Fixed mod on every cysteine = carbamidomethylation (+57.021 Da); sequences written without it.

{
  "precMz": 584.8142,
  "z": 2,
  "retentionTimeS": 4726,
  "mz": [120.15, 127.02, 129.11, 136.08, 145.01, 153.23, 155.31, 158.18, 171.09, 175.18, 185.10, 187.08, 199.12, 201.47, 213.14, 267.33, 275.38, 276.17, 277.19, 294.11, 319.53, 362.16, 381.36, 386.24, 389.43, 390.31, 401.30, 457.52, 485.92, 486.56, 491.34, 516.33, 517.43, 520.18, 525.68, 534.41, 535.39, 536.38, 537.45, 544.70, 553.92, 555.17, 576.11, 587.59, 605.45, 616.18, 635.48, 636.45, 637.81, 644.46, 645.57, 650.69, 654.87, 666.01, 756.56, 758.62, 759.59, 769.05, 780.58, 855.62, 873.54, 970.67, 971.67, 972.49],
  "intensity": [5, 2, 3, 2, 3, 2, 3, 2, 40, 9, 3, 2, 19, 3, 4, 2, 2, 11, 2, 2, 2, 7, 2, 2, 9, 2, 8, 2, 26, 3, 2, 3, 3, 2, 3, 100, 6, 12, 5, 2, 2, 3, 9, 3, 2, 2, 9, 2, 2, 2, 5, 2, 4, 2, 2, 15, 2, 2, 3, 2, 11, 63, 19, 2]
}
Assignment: TPPDLEDLLR
P(correct): 99%
Calculated monoisotopic mass: 1167.6136 Da
Share of listed intensity explained: 68%
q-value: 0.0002
Measured neutral mass: 1167.614 Da
Residues the ladder does not order: L5-E6
Peak labels:
m/z 171.09: a2
m/z 175.18: y1
m/z 199.12: b2
m/z 401.30: y3
m/z 485.92: y8++
m/z 516.33: y4
m/z 534.41: y9++
m/z 576.11: prec-H2O++
m/z 635.48: b6-H2O
m/z 636.45: b6-H2O isotope
m/z 758.62: y6
m/z 759.59: y6 isotope
m/z 873.54: y7
m/z 970.67: y8
m/z 971.67: y8 isotope

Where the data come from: The sample comes from Methylorubrum extorquens PA1. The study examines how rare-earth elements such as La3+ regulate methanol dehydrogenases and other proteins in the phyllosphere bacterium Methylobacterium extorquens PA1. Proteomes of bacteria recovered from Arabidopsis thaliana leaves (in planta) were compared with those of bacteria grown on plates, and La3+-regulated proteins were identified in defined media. enzyme=trypsin. Spectra from Orbitrap Fusion, fragmentation method HCD. Fragment m/z values are accurate only to about 0.5.